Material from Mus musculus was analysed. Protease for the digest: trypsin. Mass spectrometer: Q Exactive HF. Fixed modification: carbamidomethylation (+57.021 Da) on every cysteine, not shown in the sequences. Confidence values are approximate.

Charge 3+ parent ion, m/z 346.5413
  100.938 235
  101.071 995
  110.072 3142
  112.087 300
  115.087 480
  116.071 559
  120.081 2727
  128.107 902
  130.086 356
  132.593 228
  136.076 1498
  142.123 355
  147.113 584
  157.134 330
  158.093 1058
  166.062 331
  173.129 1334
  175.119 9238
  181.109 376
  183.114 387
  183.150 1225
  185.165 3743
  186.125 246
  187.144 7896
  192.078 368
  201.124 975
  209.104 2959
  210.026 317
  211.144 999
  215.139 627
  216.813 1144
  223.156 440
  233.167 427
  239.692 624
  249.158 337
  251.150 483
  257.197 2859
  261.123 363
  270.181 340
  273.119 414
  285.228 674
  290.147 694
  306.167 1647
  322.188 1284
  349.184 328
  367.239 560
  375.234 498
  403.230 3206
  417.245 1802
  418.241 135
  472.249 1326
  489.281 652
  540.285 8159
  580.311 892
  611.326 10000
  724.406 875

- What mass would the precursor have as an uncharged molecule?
  The expression (m/z − 1.00728) × 3 evaluates to 1036.602 Da.

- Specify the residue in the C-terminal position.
  Residue: arginine (R).

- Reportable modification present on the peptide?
  No.

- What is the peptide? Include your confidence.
  1. IVTIAHLDR, probability 0.99

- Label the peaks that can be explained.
  175.119,y1
290.147,y2
403.230,y3
540.285,y4
611.326,y5
306.167,y5(2+)
724.406,y6
158.093,y1-NH3
273.119,y2-NH3
185.165,a2
173.129,internal VT-CO
181.109,internal AH-CO
183.114,internal VT-H2O
187.144,internal TI-CO
201.124,internal VT
209.104,internal AH
215.139,internal TI
223.156,internal HL-CO
251.150,internal HL
322.188,internal IAH
110.072,immonium H
112.087,immonium R-NH3

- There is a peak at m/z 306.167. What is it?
  The ion y5(2+) accounts for m/z 306.167: the last 5 residues (AHLDR), charge 2+.